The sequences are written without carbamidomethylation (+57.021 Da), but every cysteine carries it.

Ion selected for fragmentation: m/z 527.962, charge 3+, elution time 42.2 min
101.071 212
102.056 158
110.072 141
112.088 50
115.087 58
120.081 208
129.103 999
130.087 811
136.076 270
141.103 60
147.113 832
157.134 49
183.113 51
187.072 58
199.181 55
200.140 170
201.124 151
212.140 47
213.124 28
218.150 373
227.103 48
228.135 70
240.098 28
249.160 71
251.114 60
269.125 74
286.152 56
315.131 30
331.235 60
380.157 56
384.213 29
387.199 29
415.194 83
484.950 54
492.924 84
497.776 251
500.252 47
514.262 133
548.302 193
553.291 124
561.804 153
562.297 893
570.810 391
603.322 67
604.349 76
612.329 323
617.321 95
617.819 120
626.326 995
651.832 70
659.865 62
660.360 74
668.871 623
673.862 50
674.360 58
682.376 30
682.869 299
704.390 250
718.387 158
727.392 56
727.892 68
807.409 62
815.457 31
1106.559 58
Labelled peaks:
imm. Q	101.07
a1	102.06
imm. R-NH3	112.09
y1-H2O	129.10
y1-NH3	130.09
y1	147.11
internal GE	187.07
y2-H2O	200.14
y2-NH3	201.12
y2	218.15
internal GLG	228.14
b2-NH3	269.13
b2	286.15
internal GEQ	315.13
y3	331.24
b6(2+)	384.21
a3	387.20
b3	415.19
y13(3+)	484.95
b9(2+)	497.78
b4	514.26
b10-H2O(2+)	553.29
b10(2+)	562.30
b11-H2O(2+)	617.32
b11-NH3(2+)	617.82
b11(2+)	626.33
b12-H2O(2+)	673.86
b12-NH3(2+)	674.36
b12(2+)	682.87
b13(2+)	718.39
b7-NH3	807.41
y8	815.46
b10-NH3	1106.56
Ranked matches:
1. EREVPRGLGEQLAK, almost certain, 99%
PTMs: none; Elemental formula: C67H116N22O22; Backbone bonds with an ion: 10 of 13; Source protein: EF-hand calcium-binding domain-containing protein 4B (Cracr2a, Q3UP38); Location: 660-673; Species: Mus musculus; Precursor neutral mass: 1580.864 Da; Residues the ladder does not order: P5-R6, G7-G9

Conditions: Derived from Mus musculus. The sample: fraction: SAX fraction pH 11. Proteins were subjected to digestion with trypsin. Which fragmentation method? HCD.